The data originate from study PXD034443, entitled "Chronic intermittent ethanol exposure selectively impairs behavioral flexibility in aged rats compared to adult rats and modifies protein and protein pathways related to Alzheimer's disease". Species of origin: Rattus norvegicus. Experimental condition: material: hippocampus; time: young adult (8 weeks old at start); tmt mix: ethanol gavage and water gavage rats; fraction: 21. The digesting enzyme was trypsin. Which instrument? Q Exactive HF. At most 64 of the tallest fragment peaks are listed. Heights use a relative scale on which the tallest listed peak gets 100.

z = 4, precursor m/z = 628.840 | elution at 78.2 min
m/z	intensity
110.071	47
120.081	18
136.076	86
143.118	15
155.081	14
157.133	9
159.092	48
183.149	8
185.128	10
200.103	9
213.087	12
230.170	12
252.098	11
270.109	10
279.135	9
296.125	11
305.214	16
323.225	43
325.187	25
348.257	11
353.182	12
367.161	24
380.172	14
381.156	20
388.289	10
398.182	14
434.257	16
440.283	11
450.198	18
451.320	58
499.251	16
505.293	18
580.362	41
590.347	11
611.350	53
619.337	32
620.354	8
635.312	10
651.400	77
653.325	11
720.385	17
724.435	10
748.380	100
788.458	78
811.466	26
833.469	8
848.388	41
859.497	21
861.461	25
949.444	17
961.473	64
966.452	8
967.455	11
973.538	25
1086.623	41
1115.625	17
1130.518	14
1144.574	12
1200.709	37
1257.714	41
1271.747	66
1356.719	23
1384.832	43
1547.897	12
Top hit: QAGIEPGPDTYLALLNAHAEK(+304.21) (prob. 0.99)
Modifications: a TMTpro tag on K21
Formula: C106[13C]7H179N27[15N]2O35
Cleavages seen: 11 of 20
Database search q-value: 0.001
Source protein: Leucine-rich PPR motif-containing protein, mitochondrial (Lrpprc, Q5SGE0)
Location: 259-279
Taxon: Rattus norvegicus
Order not fixed by the main ion series: Q1-A2, G3-E5, P6-G7, P8-T10, Y11-L14
Peak assignments:
110.071	47	imm H
120.081	18	?
136.076	86	imm Y
143.118	15	?
155.081	14	?
157.133	9	?
159.092	48	?
183.149	8	?
185.128	10	?
200.103	9	b2
213.087	12	?
230.170	12	?
252.098	11	?
270.109	10	GPD internal
279.135	9	?
296.125	11	?
305.214	16	intact tag
323.225	43	?
325.187	25	y6^3+
348.257	11	?
353.182	12	b4-17
367.161	24	PGPD internal
380.172	14	?
381.156	20	?
388.289	10	?
398.182	14	?
434.257	16	?
440.283	11	?
450.198	18	?
451.320	58	y1
499.251	16	b5
505.293	18	?
580.362	41	y2
590.347	11	?
611.350	53	?
619.337	32	?
620.354	8	?
635.312	10	b7-18
651.400	77	y3
653.325	11	b7
720.385	17	?
724.435	10	?
748.380	100	?
788.458	78	y4
811.466	26	?
833.469	8	?
848.388	41	?
859.497	21	y5
861.461	25	?
949.444	17	?
961.473	64	?
966.452	8	b10
967.455	11	?
973.538	25	y6
1086.623	41	y7
1115.625	17	?
1130.518	14	?
1144.574	12	?
1200.709	37	?
1257.714	41	?
1271.747	66	?
1356.719	23	?
1384.832	43	?
1547.897	12	?